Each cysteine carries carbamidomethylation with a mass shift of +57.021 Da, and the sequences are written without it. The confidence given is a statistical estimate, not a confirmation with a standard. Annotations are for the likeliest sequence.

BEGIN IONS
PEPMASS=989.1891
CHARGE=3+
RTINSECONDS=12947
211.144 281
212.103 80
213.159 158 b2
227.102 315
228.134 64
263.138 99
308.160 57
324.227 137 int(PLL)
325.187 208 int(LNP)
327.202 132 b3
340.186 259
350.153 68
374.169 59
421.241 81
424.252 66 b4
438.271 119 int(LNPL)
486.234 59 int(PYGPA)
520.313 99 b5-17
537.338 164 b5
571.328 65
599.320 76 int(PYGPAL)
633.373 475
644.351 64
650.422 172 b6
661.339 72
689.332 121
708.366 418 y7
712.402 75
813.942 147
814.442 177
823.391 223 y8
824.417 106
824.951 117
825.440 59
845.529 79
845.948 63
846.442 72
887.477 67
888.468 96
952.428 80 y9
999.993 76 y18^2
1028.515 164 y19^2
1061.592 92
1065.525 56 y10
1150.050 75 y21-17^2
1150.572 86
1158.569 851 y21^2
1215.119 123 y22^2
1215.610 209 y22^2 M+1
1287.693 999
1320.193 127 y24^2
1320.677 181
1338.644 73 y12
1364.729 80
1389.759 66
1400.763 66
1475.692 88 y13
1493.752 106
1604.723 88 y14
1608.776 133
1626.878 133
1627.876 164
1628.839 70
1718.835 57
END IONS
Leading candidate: VLNPLLPYGPALIEHCLLEN[Deamidated]GFSGNVK (near certain)
Mods: deamidation on N20; Theoretical neutral mass: 2964.5419 Da; Precursor error: +1.2 ppm; Intensity explained: 43%; Backbone bonds with an ion: 14 of 26; From protein: Ribosome quality control complex subunit NEMF (NEMF, O60524); Location: 186-212; Protein's organism: Homo sapiens; Measured neutral mass: 2964.545 Da; Stretches of unproven order: V1-L2, P7-Y8, P10-I13, C16-L17, G21-K27

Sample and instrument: The biological source of the sample is Homo sapiens. Conditions of this sample: strain: LoVo. Digestion protease: trypsin. The technique used to fragment the peptides was HCD.